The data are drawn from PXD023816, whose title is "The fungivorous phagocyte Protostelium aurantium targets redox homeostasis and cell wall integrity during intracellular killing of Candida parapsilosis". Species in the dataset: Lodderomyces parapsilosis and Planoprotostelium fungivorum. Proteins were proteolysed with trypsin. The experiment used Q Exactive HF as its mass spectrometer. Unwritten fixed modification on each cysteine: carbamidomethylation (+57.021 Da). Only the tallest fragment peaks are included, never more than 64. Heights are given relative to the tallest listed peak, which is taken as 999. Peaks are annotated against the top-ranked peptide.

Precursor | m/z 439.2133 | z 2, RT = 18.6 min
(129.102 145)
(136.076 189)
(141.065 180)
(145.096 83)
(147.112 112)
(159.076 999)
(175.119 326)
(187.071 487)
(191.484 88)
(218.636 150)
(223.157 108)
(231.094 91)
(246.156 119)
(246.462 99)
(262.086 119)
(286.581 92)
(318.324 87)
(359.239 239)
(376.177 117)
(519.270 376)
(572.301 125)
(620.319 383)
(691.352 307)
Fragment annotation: 175.119 (y(1) +R) | 246.156 (y(2) +A) | 359.239 (y(3) +L) | 519.270 (y(4) +C) | 620.319 (y(5) +T) | 691.352 (y(6) +A) | 187.071 (b(2) +DA) | 159.076 (a(2)) | 262.086 (TC internal)
Hits:
  DAATCLAR (high)
Molecular formula: C34H60N12O13S; Theoretical neutral mass: 876.4124 Da; Mass error: -0.3 ppm; Matched intensity: 67%; Bond coverage: 6 of 7; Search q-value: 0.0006; Protein's organism: Planoprotostelium fungivorum; Measured neutral mass: 876.412 Da; Stretches of unproven order: D1-A2